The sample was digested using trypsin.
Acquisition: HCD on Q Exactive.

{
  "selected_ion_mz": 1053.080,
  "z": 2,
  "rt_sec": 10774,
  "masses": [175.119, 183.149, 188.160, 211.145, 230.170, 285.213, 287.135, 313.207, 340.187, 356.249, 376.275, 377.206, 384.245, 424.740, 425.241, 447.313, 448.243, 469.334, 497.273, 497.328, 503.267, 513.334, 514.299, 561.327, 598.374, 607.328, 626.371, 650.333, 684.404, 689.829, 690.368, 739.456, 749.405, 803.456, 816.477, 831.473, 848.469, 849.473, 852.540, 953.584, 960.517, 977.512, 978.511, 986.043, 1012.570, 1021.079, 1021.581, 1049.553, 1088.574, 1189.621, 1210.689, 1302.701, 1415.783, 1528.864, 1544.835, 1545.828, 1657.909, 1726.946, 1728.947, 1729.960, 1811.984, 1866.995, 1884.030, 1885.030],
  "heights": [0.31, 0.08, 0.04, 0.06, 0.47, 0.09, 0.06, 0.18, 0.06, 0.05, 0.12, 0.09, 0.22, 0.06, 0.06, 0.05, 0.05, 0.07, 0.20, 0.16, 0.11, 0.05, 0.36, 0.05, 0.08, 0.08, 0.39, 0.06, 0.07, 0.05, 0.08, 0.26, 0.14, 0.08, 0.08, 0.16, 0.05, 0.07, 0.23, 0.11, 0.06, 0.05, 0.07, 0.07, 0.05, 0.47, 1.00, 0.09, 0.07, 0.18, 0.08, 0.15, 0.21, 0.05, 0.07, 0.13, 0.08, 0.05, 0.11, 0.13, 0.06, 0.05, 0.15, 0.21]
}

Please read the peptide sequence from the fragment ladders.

Converting the precursor at m/z 1053.080 (2+) to neutral mass gives 2104.145 Da.

y ions read from the C-terminal end; the starting point is water plus a proton (19.018):
y1 175.119: +156.101 = R
y? 514.299: +339.180 = a gap (residues unknown)
y? 684.404: +170.105 = possibly A + V, or G + L/I
y? 831.473: +147.069 = F
y? 960.517: +129.044 = E
y? 1088.574: +128.057 = Q
y? 1189.621: +101.047 = T
y? 1302.701: +113.080 = L/I
y? 1415.783: +113.082 = L/I
y? 1544.835: +129.052 = E
y? 1657.909: +113.074 = L/I
y? 1728.947: +71.038 = A
Last y ion to whole peptide (MH+): 376.21 = M(+15.99) with the terminal +229.16

From the N-terminus, the b series, with one proton (1.007) as its origin:
b1 377.206: +376.199 = M(+15.99) with the terminal +229.16
b2 448.243: +71.037 = A
b3 561.327: +113.084 = L/I
b4 690.368: +129.041 = E
b5 803.456: +113.088 = L/I

Reading, N- to C-terminus: (+229.16)-M(+15.99)ALELLTQEF[gap 170.105][gap 339.180]R (unresolved stretches are given as masses). L is written for L/I.

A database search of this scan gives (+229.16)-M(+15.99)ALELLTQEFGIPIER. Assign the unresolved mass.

Gap 170.105 -> GI (170.106)
Gap 339.180 -> PIE (339.179)
The peptide's calculated mass is 2104.144 Da.

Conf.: 99%
Annotated peaks:
175.12  y1
230.17  tag ion
287.14  y2-NH3
340.19  PIE internal
377.21  b1
384.25  b2-CH4SO
448.24  b2
497.27  y4-NH3
497.33  b3-CH4SO
514.30  y4
561.33  b3
626.37  b4-CH4SO
684.40  y6
690.37  b4
739.46  b5-CH4SO
803.46  b5
831.47  y7
852.54  b6-CH4SO
953.58  b7-CH4SO
960.52  y8
1021.08  precursor-CH4SO(2+)
1021.58  precursor-CH4SO(2+) M+1
1088.57  y9
1189.62  y10
1210.69  b9-CH4SO
1302.70  y11
1415.78  y12
1544.84  y13
1657.91  y14
1728.95  y15
1729.96  y15 M+1